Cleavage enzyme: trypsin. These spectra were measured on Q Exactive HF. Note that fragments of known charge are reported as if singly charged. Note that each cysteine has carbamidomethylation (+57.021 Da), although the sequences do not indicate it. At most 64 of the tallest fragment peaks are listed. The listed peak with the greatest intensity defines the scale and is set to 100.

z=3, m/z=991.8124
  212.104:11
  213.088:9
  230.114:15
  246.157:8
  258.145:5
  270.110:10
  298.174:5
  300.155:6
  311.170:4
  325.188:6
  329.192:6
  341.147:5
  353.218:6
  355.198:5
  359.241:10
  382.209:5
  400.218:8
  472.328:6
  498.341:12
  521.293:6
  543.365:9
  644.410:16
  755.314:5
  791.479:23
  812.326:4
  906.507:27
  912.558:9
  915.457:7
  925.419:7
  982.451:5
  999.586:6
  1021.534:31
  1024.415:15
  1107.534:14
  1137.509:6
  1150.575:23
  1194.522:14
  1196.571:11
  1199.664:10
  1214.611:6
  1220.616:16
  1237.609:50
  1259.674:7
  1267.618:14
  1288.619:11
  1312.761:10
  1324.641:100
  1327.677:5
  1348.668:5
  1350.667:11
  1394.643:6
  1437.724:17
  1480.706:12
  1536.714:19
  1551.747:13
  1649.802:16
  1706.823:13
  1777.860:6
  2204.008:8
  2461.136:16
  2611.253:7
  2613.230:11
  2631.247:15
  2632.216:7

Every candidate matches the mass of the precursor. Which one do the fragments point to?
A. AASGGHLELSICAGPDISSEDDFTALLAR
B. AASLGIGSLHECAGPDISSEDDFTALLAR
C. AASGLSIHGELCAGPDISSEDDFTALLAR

AASLGIGSLHECAGPDISSEDDFTALLAR, listed as B. Counting the matched b and y ions gives 19 for A, 23 for B and 20 for C.

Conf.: 99%
Peak labels:
246.157	y2
359.241	y3
472.328	y4
543.365	y5
644.410	y6
791.479	y7
906.507	y8
1021.534	y9
1150.575	y10
1237.609	y11
1437.724	y13
1706.823	y16
1777.860	y17
2204.008	y20
2461.136	y23
2631.247	y25
230.114	b3
400.218	b5
1196.571	b12
1267.618	b13
1324.641	b14
1536.714	b16
1649.802	b17
2613.230	y25-H2O
212.104	b3-H2O
325.188	b4-H2O
382.209	b5-H2O
213.088	internal PD
258.145	internal SLG
270.110	internal GPD
341.147	internal AGPD